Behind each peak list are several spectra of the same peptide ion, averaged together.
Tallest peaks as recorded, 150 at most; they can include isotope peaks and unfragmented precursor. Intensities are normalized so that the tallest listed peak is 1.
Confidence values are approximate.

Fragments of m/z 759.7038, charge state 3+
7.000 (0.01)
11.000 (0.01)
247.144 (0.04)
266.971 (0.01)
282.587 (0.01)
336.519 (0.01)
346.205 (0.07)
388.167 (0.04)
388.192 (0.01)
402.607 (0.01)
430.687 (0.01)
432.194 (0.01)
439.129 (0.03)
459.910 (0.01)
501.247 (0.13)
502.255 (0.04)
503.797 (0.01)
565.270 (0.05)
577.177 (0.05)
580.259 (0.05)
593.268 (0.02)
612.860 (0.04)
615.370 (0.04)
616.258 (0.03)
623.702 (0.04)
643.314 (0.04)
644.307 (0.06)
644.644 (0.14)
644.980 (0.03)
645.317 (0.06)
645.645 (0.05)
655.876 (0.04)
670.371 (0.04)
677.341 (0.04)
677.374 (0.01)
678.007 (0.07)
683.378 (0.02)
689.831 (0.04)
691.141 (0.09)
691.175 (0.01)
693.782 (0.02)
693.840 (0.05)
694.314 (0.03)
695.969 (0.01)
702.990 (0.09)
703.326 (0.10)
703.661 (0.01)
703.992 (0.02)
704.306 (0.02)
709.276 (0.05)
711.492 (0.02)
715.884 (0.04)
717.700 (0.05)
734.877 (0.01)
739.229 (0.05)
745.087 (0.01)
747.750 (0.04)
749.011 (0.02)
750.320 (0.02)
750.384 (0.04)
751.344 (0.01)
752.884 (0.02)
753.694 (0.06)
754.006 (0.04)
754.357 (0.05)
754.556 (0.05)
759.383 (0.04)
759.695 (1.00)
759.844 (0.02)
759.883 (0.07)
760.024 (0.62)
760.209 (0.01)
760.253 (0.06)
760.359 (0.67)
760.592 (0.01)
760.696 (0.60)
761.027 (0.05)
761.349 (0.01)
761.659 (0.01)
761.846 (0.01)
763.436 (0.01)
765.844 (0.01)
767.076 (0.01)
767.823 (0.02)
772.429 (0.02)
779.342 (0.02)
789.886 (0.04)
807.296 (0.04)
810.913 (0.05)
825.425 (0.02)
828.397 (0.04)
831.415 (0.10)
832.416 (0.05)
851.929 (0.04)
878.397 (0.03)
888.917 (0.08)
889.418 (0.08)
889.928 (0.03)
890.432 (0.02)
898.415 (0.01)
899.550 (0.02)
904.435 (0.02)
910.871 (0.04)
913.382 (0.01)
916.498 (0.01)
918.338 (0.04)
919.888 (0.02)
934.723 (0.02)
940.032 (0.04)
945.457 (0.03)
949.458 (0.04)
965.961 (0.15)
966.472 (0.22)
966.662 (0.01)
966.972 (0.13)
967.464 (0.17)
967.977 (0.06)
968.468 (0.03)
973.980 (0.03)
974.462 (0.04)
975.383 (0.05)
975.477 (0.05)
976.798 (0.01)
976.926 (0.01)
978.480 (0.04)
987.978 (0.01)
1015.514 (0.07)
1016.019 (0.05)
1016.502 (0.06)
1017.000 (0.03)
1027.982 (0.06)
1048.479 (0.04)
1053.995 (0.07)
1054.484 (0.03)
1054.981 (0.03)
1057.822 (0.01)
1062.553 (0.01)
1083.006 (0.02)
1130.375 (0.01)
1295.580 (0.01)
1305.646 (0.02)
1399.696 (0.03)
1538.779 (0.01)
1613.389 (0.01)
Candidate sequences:
1. IGC(+57.02)GIDYITVGLHPEFENSR (confidence 0.90)
PTMs: carbamidomethylation on C3
Molecular formula: C100H153N27O32S
Theoretical neutral mass: 2276.0896 Da
Explained intensity: 51%
Bond coverage: 8 of 19
Peak labels:
m/z 388.167: b(4)
m/z 430.687: y(7)-H2O^2
m/z 501.247: b(5)
m/z 502.255: b(5) isotope
m/z 593.268: y(10)^2
m/z 616.258: b(6)
m/z 702.990: y(18)^3
m/z 703.326: y(18)^3 isotope
m/z 703.661: y(18)^3 2nd isotope
m/z 703.992: y(18)^3 3rd isotope
m/z 751.344: a(7)
m/z 753.694: precursor-H2O^3
m/z 754.006: precursor-NH3^3
m/z 759.695: precursor^3
m/z 760.024: precursor^3 isotope
m/z 760.359: precursor^3 2nd isotope
m/z 760.696: precursor^3 3rd isotope
m/z 779.342: b(7)
m/z 831.415: y(14)^2
m/z 878.397: y(7)
m/z 888.917: y(15)^2
m/z 889.418: y(15)^2 isotope
m/z 889.928: y(15)^2 2nd isotope
m/z 890.432: y(15)^2 3rd isotope
m/z 945.457: y(16)^2
m/z 973.980: y(17)^2
m/z 975.477: b(9)-H2O
m/z 1053.995: y(18)^2
m/z 1054.484: y(18)^2 isotope
m/z 1054.981: y(18)^2 2nd isotope
m/z 1399.696: b(13)

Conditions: Organism: Zea mays. The method of fragmentation was CID.